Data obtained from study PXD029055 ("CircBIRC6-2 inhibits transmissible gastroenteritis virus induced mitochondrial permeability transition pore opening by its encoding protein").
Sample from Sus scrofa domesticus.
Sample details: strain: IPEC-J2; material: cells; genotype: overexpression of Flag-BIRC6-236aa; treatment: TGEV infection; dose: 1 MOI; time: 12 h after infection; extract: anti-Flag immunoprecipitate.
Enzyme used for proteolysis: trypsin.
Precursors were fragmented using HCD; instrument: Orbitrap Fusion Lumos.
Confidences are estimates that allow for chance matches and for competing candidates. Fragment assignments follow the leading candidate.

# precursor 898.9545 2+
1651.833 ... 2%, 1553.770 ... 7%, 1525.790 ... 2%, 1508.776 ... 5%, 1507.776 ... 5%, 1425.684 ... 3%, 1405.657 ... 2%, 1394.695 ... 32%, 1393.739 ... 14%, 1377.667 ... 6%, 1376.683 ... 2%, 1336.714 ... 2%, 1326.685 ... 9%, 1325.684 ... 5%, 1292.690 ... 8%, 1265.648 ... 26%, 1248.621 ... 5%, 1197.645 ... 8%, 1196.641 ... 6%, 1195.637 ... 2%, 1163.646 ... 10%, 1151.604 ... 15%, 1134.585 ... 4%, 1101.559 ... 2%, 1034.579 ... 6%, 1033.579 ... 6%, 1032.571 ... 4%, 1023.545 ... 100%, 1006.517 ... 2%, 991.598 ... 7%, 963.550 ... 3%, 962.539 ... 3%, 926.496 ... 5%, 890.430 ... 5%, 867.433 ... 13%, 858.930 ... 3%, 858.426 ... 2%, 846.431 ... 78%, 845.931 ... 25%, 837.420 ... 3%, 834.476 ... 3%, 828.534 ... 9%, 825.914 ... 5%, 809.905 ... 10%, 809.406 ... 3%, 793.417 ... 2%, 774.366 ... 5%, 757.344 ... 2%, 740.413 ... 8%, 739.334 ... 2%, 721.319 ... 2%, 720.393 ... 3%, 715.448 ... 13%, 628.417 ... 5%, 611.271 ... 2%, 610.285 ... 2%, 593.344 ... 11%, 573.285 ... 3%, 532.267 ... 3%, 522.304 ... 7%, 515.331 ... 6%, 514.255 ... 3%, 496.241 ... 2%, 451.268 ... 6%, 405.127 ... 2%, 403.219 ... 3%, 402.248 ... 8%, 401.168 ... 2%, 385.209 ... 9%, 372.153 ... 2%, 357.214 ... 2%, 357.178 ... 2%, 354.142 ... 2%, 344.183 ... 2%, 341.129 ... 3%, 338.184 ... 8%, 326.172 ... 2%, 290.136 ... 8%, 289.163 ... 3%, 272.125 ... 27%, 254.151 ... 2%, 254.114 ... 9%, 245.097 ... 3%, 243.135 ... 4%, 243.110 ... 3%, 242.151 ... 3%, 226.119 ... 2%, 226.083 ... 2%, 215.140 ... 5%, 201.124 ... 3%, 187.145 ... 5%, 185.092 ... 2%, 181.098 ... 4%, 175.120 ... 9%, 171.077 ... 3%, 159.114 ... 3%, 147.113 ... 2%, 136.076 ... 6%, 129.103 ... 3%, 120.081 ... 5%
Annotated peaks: imm(F) 120.081, imm(Y) 136.076, b2-18 171.077, y1 175.120, int(TI-28) 187.145, int(TI) 215.140, int(QP) 226.119, int(NQ) 243.110, int(IE) 243.135, b3-18 272.125, b3 290.136, int(TIE-18) 326.172, y2 338.184, int(TIE) 344.183, int(ENQ-18) 354.142, int(IEN) 357.178, int(ENQ) 372.153, b4-18 385.209, b4 403.219, y3 451.268, b5-18 514.255, y4 522.304, b5 532.267, int(PWFAA) 573.285, y5 593.344, y6 740.413, b7-17 757.344, b7 774.366, y14-18(2+) 846.431, y7 926.496, y8-17 1006.517, y8 1023.545, y9-17 1134.585, y9 1151.604, y10-17 1248.621, y10 1265.648, y11-18 1376.683, y11-17 1377.667, y11 1394.695, y12 1507.776, y12+i 1508.776
Peptide: STTIENQPWFAAIYR [99%]
Modified residues: none
Theoretical neutral mass: 1795.8893 Da
Bonds covered: 12 of 14
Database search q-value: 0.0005
Species: Sus scrofa
Stretches of unproven order: S1-T3